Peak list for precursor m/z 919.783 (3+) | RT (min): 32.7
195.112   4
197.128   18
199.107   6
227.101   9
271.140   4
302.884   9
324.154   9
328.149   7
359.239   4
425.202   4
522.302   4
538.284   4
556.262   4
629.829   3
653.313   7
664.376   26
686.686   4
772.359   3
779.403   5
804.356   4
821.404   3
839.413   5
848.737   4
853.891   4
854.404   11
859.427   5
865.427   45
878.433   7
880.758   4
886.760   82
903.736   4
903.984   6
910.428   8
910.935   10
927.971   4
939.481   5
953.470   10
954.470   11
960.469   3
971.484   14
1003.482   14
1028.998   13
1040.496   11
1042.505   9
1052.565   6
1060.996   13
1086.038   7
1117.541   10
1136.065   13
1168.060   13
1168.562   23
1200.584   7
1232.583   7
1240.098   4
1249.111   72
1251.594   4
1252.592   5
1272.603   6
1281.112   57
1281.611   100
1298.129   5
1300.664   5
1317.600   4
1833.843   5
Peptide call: no peptide assigned
Precursor neutral mass: 2756.327 Da

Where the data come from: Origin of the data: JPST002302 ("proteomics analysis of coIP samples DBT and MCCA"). Species of origin: Mus musculus. Recorded for this sample: treatment: anti-MCCA antibody pull-down. Digest: trypsin. Setup: Q Exactive, HCD.